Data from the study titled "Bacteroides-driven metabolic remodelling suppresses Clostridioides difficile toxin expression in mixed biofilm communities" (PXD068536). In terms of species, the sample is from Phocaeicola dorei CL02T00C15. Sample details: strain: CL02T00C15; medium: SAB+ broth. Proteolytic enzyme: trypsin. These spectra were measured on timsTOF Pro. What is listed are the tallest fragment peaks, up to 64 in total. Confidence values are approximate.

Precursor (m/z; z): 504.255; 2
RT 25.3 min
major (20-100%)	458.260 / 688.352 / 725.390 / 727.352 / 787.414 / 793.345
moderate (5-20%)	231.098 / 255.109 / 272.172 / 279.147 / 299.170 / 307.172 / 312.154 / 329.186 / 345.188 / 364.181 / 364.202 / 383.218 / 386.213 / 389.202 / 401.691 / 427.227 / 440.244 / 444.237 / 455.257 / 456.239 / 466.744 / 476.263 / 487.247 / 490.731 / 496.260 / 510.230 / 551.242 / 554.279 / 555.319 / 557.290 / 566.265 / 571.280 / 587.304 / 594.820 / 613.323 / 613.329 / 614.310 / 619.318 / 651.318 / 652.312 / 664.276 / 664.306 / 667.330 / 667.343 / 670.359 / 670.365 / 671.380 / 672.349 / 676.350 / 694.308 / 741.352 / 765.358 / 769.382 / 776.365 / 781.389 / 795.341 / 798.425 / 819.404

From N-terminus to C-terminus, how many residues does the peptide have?
9 residues.

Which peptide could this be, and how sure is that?
GYVTEPVDK [99%]

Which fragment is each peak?
312.154 is int. PVD; 440.244 is y4-H2O; 458.260 is y4; 466.744 is y8-H2O++; 587.304 is y5; 688.352 is y6; 787.414 is y7

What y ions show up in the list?
y4, y5, y6 and y7.

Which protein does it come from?
Quinolinate synthase (nadA, A0A0K2HGG7), residues 10 to 18.

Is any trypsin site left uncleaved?
Missed cleavages: none.